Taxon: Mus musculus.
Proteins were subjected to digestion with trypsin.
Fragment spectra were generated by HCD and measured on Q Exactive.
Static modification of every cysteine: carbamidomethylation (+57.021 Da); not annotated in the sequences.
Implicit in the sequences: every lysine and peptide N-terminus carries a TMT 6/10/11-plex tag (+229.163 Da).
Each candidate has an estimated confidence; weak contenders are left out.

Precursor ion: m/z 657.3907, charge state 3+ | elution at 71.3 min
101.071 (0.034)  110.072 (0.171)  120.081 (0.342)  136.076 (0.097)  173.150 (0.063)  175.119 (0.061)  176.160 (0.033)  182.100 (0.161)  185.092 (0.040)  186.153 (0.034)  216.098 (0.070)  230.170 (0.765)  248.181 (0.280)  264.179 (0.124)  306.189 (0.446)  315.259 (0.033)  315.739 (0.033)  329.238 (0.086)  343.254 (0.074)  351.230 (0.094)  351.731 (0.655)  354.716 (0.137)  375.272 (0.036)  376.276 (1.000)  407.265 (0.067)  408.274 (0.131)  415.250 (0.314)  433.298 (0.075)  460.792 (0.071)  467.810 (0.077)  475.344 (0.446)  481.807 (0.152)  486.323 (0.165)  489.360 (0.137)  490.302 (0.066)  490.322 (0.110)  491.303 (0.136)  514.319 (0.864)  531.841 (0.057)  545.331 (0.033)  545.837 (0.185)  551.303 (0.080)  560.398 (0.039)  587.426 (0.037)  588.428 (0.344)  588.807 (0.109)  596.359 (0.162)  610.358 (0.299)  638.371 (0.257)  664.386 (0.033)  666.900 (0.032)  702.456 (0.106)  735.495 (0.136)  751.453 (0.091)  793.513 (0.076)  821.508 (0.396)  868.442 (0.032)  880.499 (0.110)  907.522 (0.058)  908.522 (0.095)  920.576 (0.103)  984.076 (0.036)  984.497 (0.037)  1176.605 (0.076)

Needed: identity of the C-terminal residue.
K (lysine).

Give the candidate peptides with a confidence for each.
KDIFQEIFDK
Match confidence: secure, 99%
Other possibilities: none

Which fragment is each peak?
- 101.07: immonium Q
- 120.08: immonium F
- 230.17: intact tag
- 351.73: b2++
- 376.28: y1
- 408.27: b3++
- 481.81: b4++
- 491.30: y2
- 545.84: b5++
- 587.43: b1
- 610.36: b6++
- 638.37: y3
- 666.90: b7++
- 702.46: b2
- 751.45: y4
- 880.50: y5

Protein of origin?
Isocitrate dehydrogenase [NADP], mitochondrial (Idh2, P54071), residues 263 to 272.

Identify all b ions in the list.
b1, b2, b3, b4, b5, b6 and b7.